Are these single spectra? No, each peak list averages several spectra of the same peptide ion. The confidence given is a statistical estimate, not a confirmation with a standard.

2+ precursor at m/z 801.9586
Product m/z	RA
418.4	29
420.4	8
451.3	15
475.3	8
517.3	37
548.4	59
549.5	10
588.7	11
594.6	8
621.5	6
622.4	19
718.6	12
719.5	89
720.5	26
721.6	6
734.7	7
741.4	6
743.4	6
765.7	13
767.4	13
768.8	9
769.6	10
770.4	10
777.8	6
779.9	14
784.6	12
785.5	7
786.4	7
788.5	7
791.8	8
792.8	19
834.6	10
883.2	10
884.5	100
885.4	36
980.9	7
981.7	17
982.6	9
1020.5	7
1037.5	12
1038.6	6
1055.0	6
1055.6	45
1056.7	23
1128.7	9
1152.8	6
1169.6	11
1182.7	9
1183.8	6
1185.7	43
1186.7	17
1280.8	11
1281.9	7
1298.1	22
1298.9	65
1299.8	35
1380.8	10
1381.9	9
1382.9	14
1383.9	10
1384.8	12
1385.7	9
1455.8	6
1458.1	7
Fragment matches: 451.3 [y1 +K[iTRAQ8plex]], 548.4 [y2 +P], 719.5 [y4 +GN], 834.6 [y5 +D], 981.7 [y6 +F], 1128.7 [y7 +F], 1185.7 [y8 +G], 418.4 [b1 +[iTRAQ8plex]-L], 475.3 [b2 +G], 622.4 [b3 +F], 769.6 [b4 +F], 884.5 [b5 +D], 1055.6 [b7 +GN], 1152.8 [b8 +P], 1037.5 [b7-H2O], 594.6 [a3], 741.4 [a4], 792.8 [p-H2O++], 549.5 [y2 isotope], 720.5 [y4 isotope], 885.4 [b5 isotope], 982.6 [y6 isotope], 1056.7 [b7 isotope], 1186.7 [y8 isotope]
First choice: [iTRAQ8plex]-LGFFDGNPK[iTRAQ8plex]
Est. probability: 99%
Mods: an iTRAQ 8-plex tag on the N-terminus and an iTRAQ 8-plex tag on K9; Chemical formula: C61[13C]14H115N17[15N]2O19; Bonds covered: 7 of 8; From protein: Beta-D-xylosidase 4 (BXL4, Q9FLG1); Position in protein: 377-385; Species: Arabidopsis thaliana; Stretches of unproven order: G6-N7

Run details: The sample material stems from Arabidopsis thaliana. The peptide ions were fragmented by CID. The fragment scans are low resolution (about ±0.5 m/z).